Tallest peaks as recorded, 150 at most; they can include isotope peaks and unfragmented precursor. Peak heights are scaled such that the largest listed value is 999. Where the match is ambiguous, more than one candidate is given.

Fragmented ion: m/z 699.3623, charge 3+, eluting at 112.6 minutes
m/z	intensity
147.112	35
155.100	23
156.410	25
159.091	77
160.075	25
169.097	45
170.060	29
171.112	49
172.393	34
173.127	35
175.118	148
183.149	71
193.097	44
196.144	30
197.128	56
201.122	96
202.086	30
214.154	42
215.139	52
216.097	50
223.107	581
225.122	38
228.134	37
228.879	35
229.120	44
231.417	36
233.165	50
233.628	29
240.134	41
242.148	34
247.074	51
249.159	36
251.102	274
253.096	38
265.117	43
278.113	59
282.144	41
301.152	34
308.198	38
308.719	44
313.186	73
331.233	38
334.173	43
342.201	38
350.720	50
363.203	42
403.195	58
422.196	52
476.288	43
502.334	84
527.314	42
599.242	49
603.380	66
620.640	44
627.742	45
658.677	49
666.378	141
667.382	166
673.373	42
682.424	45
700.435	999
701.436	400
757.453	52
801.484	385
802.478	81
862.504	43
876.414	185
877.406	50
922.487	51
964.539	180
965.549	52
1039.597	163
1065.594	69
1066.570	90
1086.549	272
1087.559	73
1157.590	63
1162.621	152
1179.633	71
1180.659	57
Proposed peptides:
* SYIGIGYYNTYTPTTILR (prob. 0.99)
PTMs: none | Elemental formula: C98H146N22O29 | Calculated mass: 2095.0626 Da | Precursor error: +1.2 ppm | Taxon: Mytilus edulis | Order not fixed by the main ion series: S1-Y2, I3-Y8, T15-L17
Labelled peaks: 175.118 [y(1)] | 502.334 [y(4)] | 603.380 [y(5)] | 350.720 [y(6)^2+] | 801.484 [y(7)] | 964.539 [y(8)] | 1065.594 [y(9)] | 1179.633 [y(10)] | 251.102 [b(2)] | 682.424 [y(6)-18] | 403.195 [b(4)-18] | 223.107 [a(2)] | 228.134 [internal-GIG] | 334.173 [internal-YIG] | 965.549 [y(8) iso1]

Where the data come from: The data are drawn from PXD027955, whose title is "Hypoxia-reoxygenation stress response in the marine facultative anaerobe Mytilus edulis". The sample under study is from Mytilus edulis. Experimental condition: material: digestive gland mitochondria; extract: phosphoprotein enrichment; treatment: normoxic control. Proteolysis: trypsin. The mass spectrometer used for acquisition was Q Exactive.